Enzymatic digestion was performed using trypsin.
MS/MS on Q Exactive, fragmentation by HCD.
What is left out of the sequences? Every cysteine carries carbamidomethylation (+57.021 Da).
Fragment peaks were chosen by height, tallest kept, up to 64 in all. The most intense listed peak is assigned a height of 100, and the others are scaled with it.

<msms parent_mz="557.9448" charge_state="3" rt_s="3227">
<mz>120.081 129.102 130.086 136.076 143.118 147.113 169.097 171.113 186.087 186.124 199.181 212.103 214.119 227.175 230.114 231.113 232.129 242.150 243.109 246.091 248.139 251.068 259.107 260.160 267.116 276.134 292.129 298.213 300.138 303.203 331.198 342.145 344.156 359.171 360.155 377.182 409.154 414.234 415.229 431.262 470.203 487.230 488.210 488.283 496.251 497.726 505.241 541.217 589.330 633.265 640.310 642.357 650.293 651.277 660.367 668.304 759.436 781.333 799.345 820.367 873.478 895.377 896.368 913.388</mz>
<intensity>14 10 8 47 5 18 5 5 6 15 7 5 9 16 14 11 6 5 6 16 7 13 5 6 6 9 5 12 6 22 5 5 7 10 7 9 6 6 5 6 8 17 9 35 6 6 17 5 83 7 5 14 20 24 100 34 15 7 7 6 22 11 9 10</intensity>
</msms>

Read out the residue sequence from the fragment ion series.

The neutral mass is 1670.813 Da for the 3+ precursor at m/z 557.9448.

In the y series, reading runs from the C-terminus and begins at water plus a proton (19.018):
y1 147.113: +128.095 = K
y? 303.203: +156.090 = a gap that fits R, or G + V (order open)
y? 431.262: +128.059 = Q
y? 488.283: +57.021 = G
y? 589.330: +101.047 = T
y? 660.367: +71.037 = A
y? 759.436: +99.069 = V
y? 873.478: +114.042 = N
Going from the last y ion to the whole peptide (MH+): 798.34 = a gap (residues unknown)

Reading the b ions from the N-terminus, with a proton (1.007) as the start:
b2 276.134: +275.127 = a gap that fits F + Q, or K + M(+15.99) (order open)
b3 377.182: +101.048 = T
b4 505.241: +128.059 = Q
b5 668.304: +163.063 = Y
b6 799.345: +131.041 = M
b7 913.388: +114.043 = N

That gives (275.127 Da)TQYMNVATGQ(156.090 Da)K; these steps do not settle the rest.

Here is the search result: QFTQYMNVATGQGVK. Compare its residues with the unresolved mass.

QF accounts for the 275.127 gap (calc. 275.127).
GV accounts for the 156.090 gap (calc. 156.090).
Total: 1670.809 Da calculated, 1670.813 Da from the precursor.

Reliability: secure
Fragment matches: {"660.37": "y7", "589.33": "y6", "136.08": "imm(Y)", "488.28": "y5", "668.30": "b5", "651.28": "b5-NH3", "303.20": "y3", "873.48": "y9", "650.29": "b5-H2O", "147.11": "y1", "505.24": "b4", "487.23": "b4-H2O", "246.09": "internal-MN", "186.12": "internal-NV-CO", "759.44": "y8", "230.11": "internal-TQ", "642.36": "y7-H2O", "120.08": "imm(F)", "895.38": "b7-H2O", "359.17": "b3-H2O", "913.39": "b7", "129.10": "y1-H2O", "896.37": "b7-NH3", "214.12": "internal-NV", "276.13": "b2", "377.18": "b3", "488.21": "b4-NH3", "130.09": "y1-NH3", "799.35": "b6", "248.14": "a2", "360.16": "b3-NH3", "344.16": "internal-TGQG", "781.33": "b6-H2O", "243.11": "internal-GQG", "409.15": "internal-YMN", "431.26": "y4", "414.23": "y4-NH3", "186.09": "internal-GQ", "171.11": "internal-VA", "212.10": "internal-TQ-H2O", "259.11": "b2-NH3", "640.31": "a5", "292.13": "internal-QY", "143.12": "internal-VA-CO"}